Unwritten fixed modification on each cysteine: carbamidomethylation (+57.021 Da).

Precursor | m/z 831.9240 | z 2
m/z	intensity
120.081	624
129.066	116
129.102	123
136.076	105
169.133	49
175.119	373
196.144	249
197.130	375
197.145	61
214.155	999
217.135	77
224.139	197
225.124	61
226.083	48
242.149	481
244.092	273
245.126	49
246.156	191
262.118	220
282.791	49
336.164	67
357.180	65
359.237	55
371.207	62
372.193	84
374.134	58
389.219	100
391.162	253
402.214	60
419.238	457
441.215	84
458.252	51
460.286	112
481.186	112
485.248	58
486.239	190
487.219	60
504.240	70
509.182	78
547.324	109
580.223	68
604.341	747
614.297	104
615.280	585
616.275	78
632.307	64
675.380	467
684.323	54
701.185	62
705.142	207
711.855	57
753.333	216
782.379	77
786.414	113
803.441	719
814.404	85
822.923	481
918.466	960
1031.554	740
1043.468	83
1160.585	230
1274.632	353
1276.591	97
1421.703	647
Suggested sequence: QIFNELDQAGSTLAR
Confidence: 99%
Modifications: none
Chemical formula: C71H115N21O25
Calculated mass: 1661.8373 Da
Share of listed intensity explained: 77%
Organism: Homo sapiens
Order not shown by the fragments: Q1-I2
Fragment matches:
Imm-F: 120.081
internal-AG: 129.066
y1: 175.119
a2: 214.155
b2-H2O: 224.139
b2-NH3: 225.124
internal-NE-H2O: 226.083
b2: 242.149
internal-NE: 244.092
y2: 246.156
internal-FN: 262.118
internal-NEL: 357.180
y3: 359.237
b3-H2O: 371.207
b3-NH3: 372.193
b3: 389.219
internal-FNE: 391.162
y4: 460.286
b4-H2O: 485.248
b4-NH3: 486.239
y5: 547.324
y6: 604.341
b5-H2O: 614.297
b5-NH3: 615.280
b5: 632.307
y7: 675.380
y8-NH3: 786.414
y8: 803.441
p-H2O++: 822.923
y9: 918.466
y10: 1031.554
y11: 1160.585
y12: 1274.632
y13: 1421.703

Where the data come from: Sample: Homo sapiens. The fragmentation method was HCD.